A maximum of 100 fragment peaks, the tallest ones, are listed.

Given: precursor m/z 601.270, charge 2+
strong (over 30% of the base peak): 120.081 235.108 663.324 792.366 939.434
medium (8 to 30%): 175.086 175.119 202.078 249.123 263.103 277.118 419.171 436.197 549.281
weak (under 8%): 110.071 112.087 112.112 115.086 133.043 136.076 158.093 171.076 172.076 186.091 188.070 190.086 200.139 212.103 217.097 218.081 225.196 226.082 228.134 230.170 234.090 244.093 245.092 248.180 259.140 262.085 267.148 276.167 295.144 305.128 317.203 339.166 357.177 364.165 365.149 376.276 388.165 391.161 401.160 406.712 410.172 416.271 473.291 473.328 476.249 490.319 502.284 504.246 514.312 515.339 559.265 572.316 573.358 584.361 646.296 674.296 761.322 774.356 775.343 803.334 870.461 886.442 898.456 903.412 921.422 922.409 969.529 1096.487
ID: DFFENIC[Carbamidomethyl]TR
ID confidence: very high, 99%
Molecular formula: C52H76N14O17S | Share of listed intensity explained: 81% | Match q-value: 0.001 | From protein: Protein nucleotidyltransferase YdiU (ydiU, A0A411DRP9) | Location: 239-247 | Residues the ladder does not order: D1-F2
Assignments: 120.081 imm. F, 235.108 a2, 792.366 y6, 663.324 y5, 939.434 y7, 263.103 b2, 436.197 y3, 549.281 y4, 175.119 y1, 249.123 internal FE-CO, 277.118 internal FE, 419.171 y3-NH3, 774.356 y6-H2O, 391.161 internal FEN, 276.167 y2, 775.343 y6-NH3, 646.296 y5-NH3, 267.148 internal FF-CO, 244.093 internal EN, 259.140 y2-NH3, 133.043 imm. C(cam), 200.139 internal NI-CO, 410.172 b3, 158.093 y1-NH3, 228.134 internal NI, 922.409 y7-NH3, 245.092 b2-H2O, 357.177 internal ENI, 262.085 internal C[Carbamidomethyl]T, 226.082 internal EN-H2O, 504.246 internal FENI, 339.166 internal ENI-H2O, 388.165 internal NIC[Carbamidomethyl], 295.144 internal FF, 921.422 y7-H2O, 112.087 imm. R-NH3, 234.090 internal C[Carbamidomethyl]T-CO

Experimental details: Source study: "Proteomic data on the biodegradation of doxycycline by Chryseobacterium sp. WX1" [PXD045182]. Sample source (organism): Chryseobacterium sp. P567. Conditions of this sample: strain: WX1; material: cells; time: 24 h; medium: doxycycline degradation medium. The digesting enzyme was trypsin. Which instrument and fragmentation? Orbitrap Exploris 480 and HCD.